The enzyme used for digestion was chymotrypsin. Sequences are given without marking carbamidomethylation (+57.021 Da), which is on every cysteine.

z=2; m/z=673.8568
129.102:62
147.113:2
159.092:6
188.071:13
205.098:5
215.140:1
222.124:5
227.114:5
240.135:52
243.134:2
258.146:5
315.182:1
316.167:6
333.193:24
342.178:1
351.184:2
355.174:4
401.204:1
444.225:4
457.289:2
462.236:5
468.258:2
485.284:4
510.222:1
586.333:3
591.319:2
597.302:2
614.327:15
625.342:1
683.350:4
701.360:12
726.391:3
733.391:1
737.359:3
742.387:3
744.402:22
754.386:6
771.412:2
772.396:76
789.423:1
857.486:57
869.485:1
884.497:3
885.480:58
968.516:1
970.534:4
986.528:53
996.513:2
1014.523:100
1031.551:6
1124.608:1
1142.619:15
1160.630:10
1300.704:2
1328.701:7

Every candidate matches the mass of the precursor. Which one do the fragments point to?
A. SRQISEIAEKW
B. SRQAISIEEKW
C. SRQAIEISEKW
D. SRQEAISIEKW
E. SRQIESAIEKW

Choose E, SRQIESAIEKW. Matching b and y ions: 9 for A, 6 for B, 6 for C, 7 for D and 12 for E.

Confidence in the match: secure
Peak annotations: W immonium = 159.09; y1 = 205.10; internal IE-28 = 215.14; b2-17 = 227.11; internal EK-18 = 240.14; internal IE = 243.13; internal EK = 258.15; y2-18 = 315.18; y2-17 = 316.17; y2 = 333.19; b6-18^2 = 342.18; b6^2 = 351.18; b3-17 = 355.17; internal IESA = 401.20; y3-18 = 444.23; a4 = 457.29; y3 = 462.24; b4-17 = 468.26; b4 = 485.28; a5 = 586.33; b5-17 = 597.30; b5 = 614.33; b6-18 = 683.35; b6 = 701.36; y6 = 733.39; a7 = 744.40; b7-18 = 754.39; b7 = 772.40; a8 = 857.49; b8 = 885.48; a9 = 986.53; b9-18 = 996.51; b9 = 1014.52; b10-18 = 1124.61; b10 = 1142.62